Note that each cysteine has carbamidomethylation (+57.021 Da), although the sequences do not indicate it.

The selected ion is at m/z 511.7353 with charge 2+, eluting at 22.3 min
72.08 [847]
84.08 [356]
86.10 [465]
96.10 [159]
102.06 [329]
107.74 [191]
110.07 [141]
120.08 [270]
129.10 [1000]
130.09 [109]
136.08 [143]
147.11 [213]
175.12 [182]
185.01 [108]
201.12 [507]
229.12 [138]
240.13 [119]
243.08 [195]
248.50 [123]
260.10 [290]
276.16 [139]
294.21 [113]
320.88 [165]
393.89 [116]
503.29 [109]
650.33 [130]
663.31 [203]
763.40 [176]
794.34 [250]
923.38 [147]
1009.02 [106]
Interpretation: VEMCNLEK
How sure: secure
PTMs: only the fixed ones; Formula: C41H71N11O15S2; Calculated monoisotopic mass: 1021.4573 Da; Intensity explained: 64%; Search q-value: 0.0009; Species: Aspergillus brasiliensis; Observed mass: 1021.456 Da
Peaks accounted for:
ion	m/z
y1	147.11
y2	276.16
y4	503.29
y5	663.31
y6	794.34
y7	923.38
b2	229.12
y1-H2O	129.10
y1-NH3	130.09
a2	201.12
immonium V	72.08
immonium K-NH3	84.08
immonium L/I	86.10
immonium E	102.06

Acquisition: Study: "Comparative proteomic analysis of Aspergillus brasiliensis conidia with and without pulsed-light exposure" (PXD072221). The sample is from Aspergillus brasiliensis CBS 101740. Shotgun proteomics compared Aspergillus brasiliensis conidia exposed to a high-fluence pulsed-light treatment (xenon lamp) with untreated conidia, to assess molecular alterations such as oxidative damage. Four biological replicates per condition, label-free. Conditions of this sample: strain: CBS 101740; material: conidia; treatment: untreated control; dose: 0 J/cm2. The protease used was trypsin. Acquisition instrument: Q Exactive HF.